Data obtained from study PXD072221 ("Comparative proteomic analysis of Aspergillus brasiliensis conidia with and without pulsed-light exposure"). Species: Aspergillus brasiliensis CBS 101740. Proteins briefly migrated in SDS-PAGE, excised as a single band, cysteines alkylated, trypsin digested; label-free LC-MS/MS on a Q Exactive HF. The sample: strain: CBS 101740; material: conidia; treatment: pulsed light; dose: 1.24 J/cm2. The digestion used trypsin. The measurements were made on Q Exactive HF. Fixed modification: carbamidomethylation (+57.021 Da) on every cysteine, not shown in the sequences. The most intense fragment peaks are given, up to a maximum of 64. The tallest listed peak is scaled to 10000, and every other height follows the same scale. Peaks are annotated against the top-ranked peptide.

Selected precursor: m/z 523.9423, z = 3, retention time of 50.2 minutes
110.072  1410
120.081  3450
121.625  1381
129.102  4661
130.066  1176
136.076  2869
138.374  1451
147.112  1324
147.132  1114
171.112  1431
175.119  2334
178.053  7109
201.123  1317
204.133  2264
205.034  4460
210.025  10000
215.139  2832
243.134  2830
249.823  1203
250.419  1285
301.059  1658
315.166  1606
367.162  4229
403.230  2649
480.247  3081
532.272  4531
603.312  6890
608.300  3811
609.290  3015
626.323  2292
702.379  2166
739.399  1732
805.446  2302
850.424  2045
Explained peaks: 129.102 = y(1)-H2O; 147.112 = y(1); 171.112 = int. VA; 204.133 = y(2); 215.139 = int. LE-CO; 243.134 = int. LE; 315.166 = y(3)-NH3; 367.162 = b(4)-NH3; 403.230 = y(4); 480.247 = b(5)-NH3; 532.272 = y(5); 603.312 = y(6); 608.300 = b(6)-H2O; 609.290 = b(6)-NH3; 626.323 = b(6); 702.379 = y(7); 739.399 = b(7); 850.424 = b(8)-H2O
Ranking:
- QPSALEIEVAEAQGK | very high, 99%
Modifications: none
Elemental formula: C67H112N18O25
Calculated mass: 1568.8046 Da
Error: +0.3 ppm
Intensity explained: 55%
Bonds covered: 8 of 14
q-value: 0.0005
Protein: Flavodoxin-like domain-containing protein (ASPBRDRAFT_40184, A0A1L9UTN1)
Protein positions: 177-191
Measured neutral mass: 1568.805 Da